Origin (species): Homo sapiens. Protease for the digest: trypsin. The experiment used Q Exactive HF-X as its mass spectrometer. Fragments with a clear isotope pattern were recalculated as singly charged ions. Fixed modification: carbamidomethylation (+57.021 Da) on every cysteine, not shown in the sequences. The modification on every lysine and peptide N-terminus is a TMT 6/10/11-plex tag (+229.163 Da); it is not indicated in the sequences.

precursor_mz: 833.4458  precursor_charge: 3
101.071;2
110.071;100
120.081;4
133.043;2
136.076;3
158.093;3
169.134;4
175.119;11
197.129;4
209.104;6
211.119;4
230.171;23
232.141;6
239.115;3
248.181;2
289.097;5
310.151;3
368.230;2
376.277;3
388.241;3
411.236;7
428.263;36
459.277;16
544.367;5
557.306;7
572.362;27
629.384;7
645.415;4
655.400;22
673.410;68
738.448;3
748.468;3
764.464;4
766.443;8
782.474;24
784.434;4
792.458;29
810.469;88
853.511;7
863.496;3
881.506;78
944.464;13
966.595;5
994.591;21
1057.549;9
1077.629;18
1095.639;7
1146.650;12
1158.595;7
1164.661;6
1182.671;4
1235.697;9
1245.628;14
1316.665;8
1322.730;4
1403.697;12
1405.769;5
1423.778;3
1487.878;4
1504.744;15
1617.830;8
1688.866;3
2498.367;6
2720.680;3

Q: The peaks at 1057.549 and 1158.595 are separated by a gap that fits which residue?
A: The interval measures 101.046 and matches threonine (T), residue mass 101.048.

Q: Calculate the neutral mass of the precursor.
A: Evaluating 3 × (m/z − 1.00728) gives 2497.316 Da.

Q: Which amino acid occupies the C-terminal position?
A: Arginine, symbol R.

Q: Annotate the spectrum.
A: 175.119 -> y1 +R, 232.141 -> y2 +G, 428.263 -> y4 +PV, 557.306 -> y5 +E, 784.434 -> y7 +QV, 944.464 -> y8 +C, 1057.549 -> y9 +L, 1158.595 -> y10 +T, 1245.628 -> y11 +S, 1316.665 -> y12 +A, 1403.697 -> y13 +S, 1504.744 -> y14 +T, 1617.830 -> y15 +L, 1688.866 -> y16 +A, 388.241 -> b2 +GT, 459.277 -> b3 +A, 572.362 -> b4 +I, 673.410 -> b5 +T, 810.469 -> b6 +H, 881.506 -> b7 +A, 994.591 -> b8 +L, 1095.639 -> b9 +T, 1182.671 -> b10 +S, 158.093 -> y1-17, 411.236 -> y4-17, 655.400 -> b5-18, 792.458 -> b6-18, 863.496 -> b7-18, 1077.629 -> b9-18, 1164.661 -> b10-18, 1235.697 -> b11-18, 1322.730 -> b12-18, 1423.778 -> b13-18, 544.367 -> a4, 645.415 -> a5, 782.474 -> a6, 853.511 -> a7, 966.595 -> a8, 169.134 -> PV-28 internal, 197.129 -> PV internal, 209.104 -> HA internal, 211.119 -> TH-28 internal, 239.115 -> TH internal, 289.097 -> CQ internal, 310.151 -> THA internal, 101.071 -> imm(Q), 110.071 -> imm(H), 133.043 -> imm(C(cam)), 230.171 -> intact tag

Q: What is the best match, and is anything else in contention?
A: GTAITHALTSASTLCQVEPVGR
Confidence: secure, 99%

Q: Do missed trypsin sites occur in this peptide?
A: None.